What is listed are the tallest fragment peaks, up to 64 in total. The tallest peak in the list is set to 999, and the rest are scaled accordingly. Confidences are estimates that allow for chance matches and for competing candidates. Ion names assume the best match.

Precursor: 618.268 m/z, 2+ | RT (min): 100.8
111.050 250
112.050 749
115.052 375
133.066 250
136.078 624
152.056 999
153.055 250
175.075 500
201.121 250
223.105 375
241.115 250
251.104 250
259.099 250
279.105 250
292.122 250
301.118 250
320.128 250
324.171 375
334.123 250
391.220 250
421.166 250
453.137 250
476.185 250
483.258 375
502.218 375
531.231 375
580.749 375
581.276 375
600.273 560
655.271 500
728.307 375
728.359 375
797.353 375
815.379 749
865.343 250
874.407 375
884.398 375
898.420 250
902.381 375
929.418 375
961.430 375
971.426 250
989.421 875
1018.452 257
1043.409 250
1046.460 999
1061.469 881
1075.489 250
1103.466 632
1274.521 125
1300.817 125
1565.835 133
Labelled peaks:
421.166	y6
655.271	y8
1061.469	y11
531.231	y11^2
175.075	b2
581.276	b5
815.379	b7
989.421	b9
1046.460	b10
1103.466	b11
580.749	b12^2
115.052	y2-H2O
320.128	b3-H2O
797.353	b7-H2O
884.398	b8-H2O
971.426	b9-H2O
1075.489	a11
251.104	int. SY
136.078	immonium Y
First choice: SSYSRFSSSGGGG, probability 0.99
Mods: none; Theoretical neutral mass: 1234.5214 Da; Matched intensity: 46%; Cleavages seen: 7 of 12; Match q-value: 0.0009

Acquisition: The sample comes from Arabidopsis thaliana. Peptides were produced with trypsin as the protease. Instrument of acquisition: TripleTOF 5600.